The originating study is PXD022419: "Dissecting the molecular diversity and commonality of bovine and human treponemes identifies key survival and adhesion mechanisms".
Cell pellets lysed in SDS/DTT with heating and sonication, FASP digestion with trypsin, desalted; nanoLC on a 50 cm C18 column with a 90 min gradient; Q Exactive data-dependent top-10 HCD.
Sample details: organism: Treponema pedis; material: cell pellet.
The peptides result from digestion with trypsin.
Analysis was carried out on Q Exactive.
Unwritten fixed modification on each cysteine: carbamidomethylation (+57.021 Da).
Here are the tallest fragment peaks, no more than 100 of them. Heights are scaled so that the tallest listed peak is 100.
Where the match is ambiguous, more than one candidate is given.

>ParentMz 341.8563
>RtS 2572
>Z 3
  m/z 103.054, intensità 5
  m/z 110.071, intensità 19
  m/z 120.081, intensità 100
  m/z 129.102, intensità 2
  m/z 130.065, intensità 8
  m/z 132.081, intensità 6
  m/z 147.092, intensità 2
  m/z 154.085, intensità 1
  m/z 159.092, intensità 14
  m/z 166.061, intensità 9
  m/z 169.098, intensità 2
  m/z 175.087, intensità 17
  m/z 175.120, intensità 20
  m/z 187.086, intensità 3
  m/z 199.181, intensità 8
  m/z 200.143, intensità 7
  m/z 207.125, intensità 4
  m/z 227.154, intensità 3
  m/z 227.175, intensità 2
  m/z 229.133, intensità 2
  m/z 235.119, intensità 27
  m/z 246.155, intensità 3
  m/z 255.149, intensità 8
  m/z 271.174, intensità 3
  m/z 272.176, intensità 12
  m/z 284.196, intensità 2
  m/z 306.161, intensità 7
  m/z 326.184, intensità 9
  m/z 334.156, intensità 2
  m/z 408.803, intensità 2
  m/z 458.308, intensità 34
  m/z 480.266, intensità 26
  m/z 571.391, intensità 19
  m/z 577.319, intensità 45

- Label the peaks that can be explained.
  175.120 -> y1, 246.155 -> y2, 480.266 -> y4, 577.319 -> y5, 334.156 -> b2, 229.133 -> y2-NH3, 326.184 -> y3-NH3, 306.161 -> a2, 169.098 -> int(PA), 207.125 -> int(PH-CO), 235.119 -> int(PH), 110.071 -> immonium H, 120.081 -> immonium F, 159.092 -> immonium W

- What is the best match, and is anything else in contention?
  FWLPHPAR
Probability correct: 98%
Alternatives: -

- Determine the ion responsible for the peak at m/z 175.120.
  m/z 175.120 is y1: the last residue (R), charge 1+.